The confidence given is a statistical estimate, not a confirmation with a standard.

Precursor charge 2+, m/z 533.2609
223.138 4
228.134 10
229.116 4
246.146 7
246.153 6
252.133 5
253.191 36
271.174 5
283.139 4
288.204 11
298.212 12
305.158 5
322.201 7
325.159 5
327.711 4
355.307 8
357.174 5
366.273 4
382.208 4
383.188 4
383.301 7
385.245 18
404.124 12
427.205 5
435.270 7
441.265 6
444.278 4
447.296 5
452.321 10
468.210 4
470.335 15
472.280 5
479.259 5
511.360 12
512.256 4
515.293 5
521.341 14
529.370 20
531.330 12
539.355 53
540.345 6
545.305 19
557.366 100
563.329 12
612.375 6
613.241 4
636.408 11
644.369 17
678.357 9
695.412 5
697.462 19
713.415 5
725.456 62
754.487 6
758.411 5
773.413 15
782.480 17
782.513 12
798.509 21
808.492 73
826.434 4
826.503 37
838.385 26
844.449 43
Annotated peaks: 435.270 y3 +IFR | 563.329 y4 +Q | 678.357 y5 +D | 838.385 y6 +C[Carbamidomethyl] | 228.134 b2 +QV | 305.158 y2-NH3 | 613.241 b5-H2O
Candidate peptides:
1) QVC[Carbamidomethyl]DQIFR - 0.90
Modified residues: carbamidomethylation on C3
Explained intensity: 8%
Neutral mass: 1064.507 Da
Order not shown by the fragments: Q1-V2, I6-R8

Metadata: The specimen is from Arabidopsis thaliana. The enzyme used for digestion was trypsin. MS used: maXis.